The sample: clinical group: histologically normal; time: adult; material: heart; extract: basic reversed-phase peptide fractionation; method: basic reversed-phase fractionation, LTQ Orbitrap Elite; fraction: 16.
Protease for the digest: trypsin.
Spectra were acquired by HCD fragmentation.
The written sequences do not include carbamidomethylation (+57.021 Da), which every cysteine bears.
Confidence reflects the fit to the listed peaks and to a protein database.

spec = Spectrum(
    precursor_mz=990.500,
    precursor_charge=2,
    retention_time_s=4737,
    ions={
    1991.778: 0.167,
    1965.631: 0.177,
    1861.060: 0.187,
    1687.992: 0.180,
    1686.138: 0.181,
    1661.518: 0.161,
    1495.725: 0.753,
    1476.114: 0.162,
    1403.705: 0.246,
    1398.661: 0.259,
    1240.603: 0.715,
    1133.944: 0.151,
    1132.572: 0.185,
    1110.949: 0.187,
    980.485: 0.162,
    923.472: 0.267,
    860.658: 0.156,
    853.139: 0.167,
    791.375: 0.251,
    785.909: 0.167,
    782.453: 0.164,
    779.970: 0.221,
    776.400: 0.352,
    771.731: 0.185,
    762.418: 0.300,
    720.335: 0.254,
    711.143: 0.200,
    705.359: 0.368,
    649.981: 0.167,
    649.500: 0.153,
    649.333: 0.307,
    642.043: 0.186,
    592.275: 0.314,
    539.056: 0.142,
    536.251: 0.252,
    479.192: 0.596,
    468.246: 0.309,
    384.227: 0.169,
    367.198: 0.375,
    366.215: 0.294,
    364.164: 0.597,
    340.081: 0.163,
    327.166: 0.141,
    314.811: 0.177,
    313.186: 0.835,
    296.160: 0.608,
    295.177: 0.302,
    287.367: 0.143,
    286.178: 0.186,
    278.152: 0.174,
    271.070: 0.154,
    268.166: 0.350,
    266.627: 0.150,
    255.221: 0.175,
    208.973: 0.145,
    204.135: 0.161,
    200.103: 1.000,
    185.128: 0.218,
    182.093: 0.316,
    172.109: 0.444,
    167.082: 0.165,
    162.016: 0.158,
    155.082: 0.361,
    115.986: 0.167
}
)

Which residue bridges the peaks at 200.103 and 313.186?
The gap is 113.083, which matches leucine or isoleucine (L/I), residue mass 113.084.

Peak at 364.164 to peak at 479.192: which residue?
The residue mass of asparagine (N) with deamidation is 115.027, which matches the gap of 115.028.

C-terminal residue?
K = lysine.

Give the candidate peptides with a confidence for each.
QALATPSAPYGFALLN[Deamidated]CGK (0.99)

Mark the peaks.
200.103 b2; 313.186 b3; 1495.725 y14; 1240.603 y11; 296.160 b3-NH3; 364.164 y3; 479.192 y4; 172.109 a2; 367.198 b4-NH3; 705.359 y6; 776.400 y7; 268.166 LAT-H2O internal; 182.093 b2-H2O; 592.275 y5; 468.246 b5-NH3; 649.333 PYGFAL internal; 295.177 b3-H2O; 366.215 b4-H2O; 923.472 y8; 1398.661 y13; 536.251 PYGFA internal; 185.128 AL internal; 286.178 LAT internal; 384.227 b4; 980.485 y9; 204.135 y2

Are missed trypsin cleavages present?
None.

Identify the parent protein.
Myomesin-3 (MYOM3, Q5VTT5), residues 695 to 713.